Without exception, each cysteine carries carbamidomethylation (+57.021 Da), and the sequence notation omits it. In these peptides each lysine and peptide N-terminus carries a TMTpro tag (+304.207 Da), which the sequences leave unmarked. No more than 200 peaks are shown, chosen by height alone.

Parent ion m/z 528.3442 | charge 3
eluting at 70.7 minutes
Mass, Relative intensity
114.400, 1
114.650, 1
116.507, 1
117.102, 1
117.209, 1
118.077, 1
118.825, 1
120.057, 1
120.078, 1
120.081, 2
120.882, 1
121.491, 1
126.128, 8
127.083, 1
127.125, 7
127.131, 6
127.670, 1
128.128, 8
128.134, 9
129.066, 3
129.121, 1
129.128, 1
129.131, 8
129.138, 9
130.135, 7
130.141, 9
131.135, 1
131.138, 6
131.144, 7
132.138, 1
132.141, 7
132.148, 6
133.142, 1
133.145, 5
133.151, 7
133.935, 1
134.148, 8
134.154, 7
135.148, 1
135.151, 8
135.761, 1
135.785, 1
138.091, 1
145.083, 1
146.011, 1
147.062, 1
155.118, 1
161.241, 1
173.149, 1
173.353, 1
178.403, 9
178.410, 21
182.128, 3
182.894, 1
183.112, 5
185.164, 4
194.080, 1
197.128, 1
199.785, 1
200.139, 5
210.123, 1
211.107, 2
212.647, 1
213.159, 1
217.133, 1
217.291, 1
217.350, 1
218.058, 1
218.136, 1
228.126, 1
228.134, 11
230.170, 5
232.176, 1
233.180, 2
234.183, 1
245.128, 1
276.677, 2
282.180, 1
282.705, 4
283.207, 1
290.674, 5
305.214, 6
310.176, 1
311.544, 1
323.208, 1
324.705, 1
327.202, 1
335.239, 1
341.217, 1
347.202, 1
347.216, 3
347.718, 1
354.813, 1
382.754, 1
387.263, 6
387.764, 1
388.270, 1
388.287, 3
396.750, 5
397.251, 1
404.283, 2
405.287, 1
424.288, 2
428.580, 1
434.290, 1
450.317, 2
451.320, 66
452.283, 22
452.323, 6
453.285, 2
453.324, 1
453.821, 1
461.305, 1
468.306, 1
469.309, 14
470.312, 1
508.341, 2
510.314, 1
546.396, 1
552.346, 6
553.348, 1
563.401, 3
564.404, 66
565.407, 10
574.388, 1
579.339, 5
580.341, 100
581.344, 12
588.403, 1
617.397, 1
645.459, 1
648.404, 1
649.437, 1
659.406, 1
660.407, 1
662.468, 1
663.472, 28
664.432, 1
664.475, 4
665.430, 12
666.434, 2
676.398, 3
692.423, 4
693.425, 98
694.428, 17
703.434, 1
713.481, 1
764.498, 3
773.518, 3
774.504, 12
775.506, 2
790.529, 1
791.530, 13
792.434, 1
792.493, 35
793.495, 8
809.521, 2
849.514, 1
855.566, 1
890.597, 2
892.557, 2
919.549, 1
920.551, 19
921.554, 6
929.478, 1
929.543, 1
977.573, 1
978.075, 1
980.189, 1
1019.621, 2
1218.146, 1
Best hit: FQIVQVLK, very strong
Modifications: only the fixed ones
Precursor error: +0.3 ppm
Matched intensity: 83%
Organism: Homo sapiens
Neutral mass: 1582.011 Da
Stretches of unproven order: none
Explained peaks:
ion	m/z
b2	580.341
b3	693.425
y1	451.320
y2	564.404
b4	792.493
y3	663.472
b1	452.283
b5	920.551
b3 M+1	694.428
y4	791.530
a3	665.430
b2 M+1	581.344
y4-17	774.504
int VQ	228.134
y2 M+1	565.407
reporter ion	130.141
reporter ion	129.138
reporter ion	128.134
reporter ion	134.148
reporter ion	126.128
reporter ion	129.131
b4 M+1	793.495
reporter ion	135.151
reporter ion	128.128
reporter ion	127.125
reporter ion	134.154
reporter ion	132.141
reporter ion	131.144
reporter ion	130.135
reporter ion	133.151
reporter ion	132.148
reporter ion	127.131
whole tag	305.214
reporter ion	131.138
a2	552.346
b5 M+1	921.554
y1 M+1	452.323
int VQ-28	200.139
reporter ion	133.145
int IV-28	185.164
y3 M+1	664.475
y2^2	282.705
y4-18	773.518
a4	764.498
b3-17	676.398
imm F	120.081
y5	890.597
y4-17 M+1	775.506
a3 M+1	666.434
a5	892.557
b1 M+1	453.285
a1	424.288
b6	1019.621
int VQV	327.202
int IV	213.159
int QIV	341.217
y2-18	546.396
y3-18	645.459
y1-17	434.290
reporter ion	129.128
y1 M+2	453.324
y2^2 M+1	283.207
a2 M+1	553.348
reporter ion	135.148
reporter ion	131.135
reporter ion	133.142
reporter ion	132.138

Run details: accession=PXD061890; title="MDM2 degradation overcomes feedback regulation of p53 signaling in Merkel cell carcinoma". Species sampled: Homo sapiens. The protease here was trypsin. Mass spectrometer Orbitrap Fusion Lumos, fragmentation HCD.